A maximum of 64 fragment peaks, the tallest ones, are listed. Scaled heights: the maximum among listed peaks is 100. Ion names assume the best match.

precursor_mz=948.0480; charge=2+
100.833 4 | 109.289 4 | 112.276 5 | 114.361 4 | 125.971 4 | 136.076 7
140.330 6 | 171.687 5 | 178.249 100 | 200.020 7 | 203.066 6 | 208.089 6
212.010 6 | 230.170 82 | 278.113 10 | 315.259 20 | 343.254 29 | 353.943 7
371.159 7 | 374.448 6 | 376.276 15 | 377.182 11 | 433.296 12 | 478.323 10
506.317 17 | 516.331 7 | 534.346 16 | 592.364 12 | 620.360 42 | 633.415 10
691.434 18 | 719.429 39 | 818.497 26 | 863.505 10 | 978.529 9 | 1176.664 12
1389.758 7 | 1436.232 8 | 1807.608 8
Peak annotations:
ion	m/z
imm(Y)	136.08
whole tag	230.17
int YN	278.11
a1	315.26
b1	343.25
y1	376.28
int YNV	377.18
y2	433.30
a2	478.32
b2	506.32
y3-18	516.33
y3	534.35
a3	592.36
b3	620.36
y4	633.42
a4	691.43
b4	719.43
b5	818.50
y6	863.51
y7	978.53
y9	1176.66
What it could be:
#1 (tmt)-LYNVVVDTEVTGK(tmt) (prob. 99%)
Modifications: a TMT 6/10/11-plex tag on the N-terminus and a TMT 6/10/11-plex tag on K13; Error: -0.1 ppm; Matched intensity: 67%; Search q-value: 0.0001; Protein: Structural maintenance of chromosomes protein 2 (SMC2, O95347); Location: 549-561; Protein's organism: Homo sapiens; Measured neutral mass: 1894.081 Da; Residues whose order the peaks leave open: T8-E9

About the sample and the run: Taxonomy: Homo sapiens. The protease here was trypsin. The measurements were made on Q Exactive.